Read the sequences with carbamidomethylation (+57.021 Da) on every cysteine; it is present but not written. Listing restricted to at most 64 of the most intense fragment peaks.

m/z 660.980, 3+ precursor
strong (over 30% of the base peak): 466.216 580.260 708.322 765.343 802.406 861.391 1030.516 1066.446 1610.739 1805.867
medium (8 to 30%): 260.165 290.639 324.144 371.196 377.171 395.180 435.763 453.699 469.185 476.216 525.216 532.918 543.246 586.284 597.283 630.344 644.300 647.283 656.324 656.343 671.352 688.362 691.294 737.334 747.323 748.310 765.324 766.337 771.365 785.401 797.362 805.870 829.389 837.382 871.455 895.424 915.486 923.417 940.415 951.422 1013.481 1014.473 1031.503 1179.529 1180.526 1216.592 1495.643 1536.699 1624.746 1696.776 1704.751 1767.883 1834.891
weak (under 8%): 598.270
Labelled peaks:
688.362  y6
802.406  y7
915.486  y8
1030.516  y9
1216.592  y10
829.389  y15^2+
324.144  b2
395.180  b3
466.216  b4
580.260  b5
290.639  b5^2+
708.322  b6
765.343  b7
951.422  b8
476.216  b8^2+
1066.446  b9
1179.529  b10
647.283  b11^2+
1536.699  b13
797.362  b14^2+
861.391  b15^2+
371.196  y3-NH3
543.246  y5-NH3
1013.481  y9-NH3
377.171  b3-H2O
691.294  b6-NH3
747.323  b7-H2O
748.310  b7-NH3
525.216  b9-NH3^2+
1704.751  b15-NH3
1180.526  b10 isotope
Assignment: HWAANQGWDLNKDGQIQ (0.99)
Modified residues: none
Elemental formula: C87H125N27O27
Intensity explained: 60%
Cleavages seen: 13 of 16
Organism: Escherichia coli
Residues the ladder does not order: H1-W2, K12-D13, I16-Q17

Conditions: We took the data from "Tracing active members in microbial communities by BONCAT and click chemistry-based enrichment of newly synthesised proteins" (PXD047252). Species in the dataset: Saccharomyces cerevisiae and Escherichia coli str. K-12 substr. W3110. Conditions of this sample: extract: newly synthesised protein eluate (amino acid-blocked streptavidin beads). Protein digestion was performed with trypsin. The instrument was Bruker Daltonics timsTOF series.